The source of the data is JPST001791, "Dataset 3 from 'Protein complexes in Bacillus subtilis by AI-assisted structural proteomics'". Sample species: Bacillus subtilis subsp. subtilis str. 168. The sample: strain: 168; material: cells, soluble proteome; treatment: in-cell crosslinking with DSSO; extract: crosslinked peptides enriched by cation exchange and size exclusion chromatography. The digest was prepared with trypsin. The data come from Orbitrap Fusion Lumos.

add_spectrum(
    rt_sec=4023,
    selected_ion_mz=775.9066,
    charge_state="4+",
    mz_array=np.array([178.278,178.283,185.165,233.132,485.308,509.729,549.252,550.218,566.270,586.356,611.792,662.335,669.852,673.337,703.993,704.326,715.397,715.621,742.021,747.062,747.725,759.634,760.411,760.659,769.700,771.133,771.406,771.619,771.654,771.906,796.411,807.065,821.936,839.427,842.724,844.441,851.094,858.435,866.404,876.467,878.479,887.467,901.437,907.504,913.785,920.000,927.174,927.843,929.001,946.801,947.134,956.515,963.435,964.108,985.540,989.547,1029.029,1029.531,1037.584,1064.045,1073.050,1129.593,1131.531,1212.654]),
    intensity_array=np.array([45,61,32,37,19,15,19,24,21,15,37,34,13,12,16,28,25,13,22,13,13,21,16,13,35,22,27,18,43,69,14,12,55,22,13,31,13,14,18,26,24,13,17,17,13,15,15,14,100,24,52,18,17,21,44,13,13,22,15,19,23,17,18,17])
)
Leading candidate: M[+15.9949]SSDLKPDQLLTIVDREVSLEETPGALK
Probability correct: 0.90
Modified residues: oxidation on M1 | Monoisotopic mass: 3099.6009 Da | Intensity explained: 39% | Bonds covered: 12 of 27 | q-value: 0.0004 | Protein's organism: Bacillus subtilis
What each peak is:
* 485.308 = y5
* 586.356 = y6
* 715.397 = y7
* 844.441 = y8
* 821.936 = y15++
* 878.479 = y16++
* 929.001 = y17++
* 985.540 = y18++
* 927.174 = y25+++
* 550.218 = b5
* 509.729 = b9++
* 1131.531 = b10
* 566.270 = b10++
* 673.337 = b12++
* 1029.029 = b18++
* 920.000 = y17-H2O++
* 771.406 = precursor-H2O++++
* 771.654 = precursor-NH3++++
* 771.906 = precursor-NH3++++ isotope
* 1029.531 = b18++ isotope